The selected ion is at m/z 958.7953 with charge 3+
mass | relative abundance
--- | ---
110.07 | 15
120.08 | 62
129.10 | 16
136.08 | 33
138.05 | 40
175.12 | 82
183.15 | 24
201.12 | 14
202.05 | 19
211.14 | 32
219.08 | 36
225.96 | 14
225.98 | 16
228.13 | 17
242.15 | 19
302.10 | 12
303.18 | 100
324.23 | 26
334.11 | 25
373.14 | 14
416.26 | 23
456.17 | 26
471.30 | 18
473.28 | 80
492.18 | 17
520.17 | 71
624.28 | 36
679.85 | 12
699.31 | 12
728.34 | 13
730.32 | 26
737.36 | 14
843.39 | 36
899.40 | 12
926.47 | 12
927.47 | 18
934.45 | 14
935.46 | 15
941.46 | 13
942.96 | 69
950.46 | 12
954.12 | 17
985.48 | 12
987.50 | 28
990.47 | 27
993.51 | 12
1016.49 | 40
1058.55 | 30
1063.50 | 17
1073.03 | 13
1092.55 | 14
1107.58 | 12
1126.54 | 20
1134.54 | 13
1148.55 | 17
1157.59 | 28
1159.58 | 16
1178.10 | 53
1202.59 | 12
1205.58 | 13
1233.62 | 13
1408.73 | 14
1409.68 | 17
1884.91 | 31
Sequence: AM[Oxidation]DGEPIIFPGLDESEVAHLLC[Trioxidation]GLQR (0.90)
Modified residues: oxidation on M2 and trioxidation on C22; Monoisotopic mass: 2873.3575 Da; Cleavages seen: 15 of 25; Residues whose order the peaks leave open: A1-M2, G4-E5, P6-I7, P10-E16, H19-L20
Ions assigned: immonium H (110.07); immonium F (120.08); y1 (175.12); int. PI-CO (183.15); int. PI (211.14); b2 (219.08); int. LQ (242.15); int. DGE (302.10); y2 (303.18); int. PII (324.23); b3 (334.11); y3 (416.26); b5-CH4SO (456.17); int. PIIF (471.30); y4 (473.28); a5 (492.18); b5 (520.17); y5 (624.28); b7 (730.32); y6 (737.36); b8 (843.39); b9-CH4SO (926.47); y17-NH3²⁺ (934.45); y17²⁺ (942.96); y8 (987.50); b9 (990.47); y18²⁺ (1016.49); y9 (1058.55); y19²⁺ (1073.03); b11-H2O (1126.54); y10 (1157.59); y21²⁺ (1178.10); y22-H2O²⁺ (1233.62); y17 (1884.91)

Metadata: The sample comes from Scophthalmus maximus. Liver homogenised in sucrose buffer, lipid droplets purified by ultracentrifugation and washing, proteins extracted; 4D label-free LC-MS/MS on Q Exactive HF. Recorded for this sample: material: liver lipid droplets; time: 48 hours post-injection; treatment: PBS injection (control). The proteins were cleaved with trypsin. Run on Q Exactive HF, fragmented with HCD.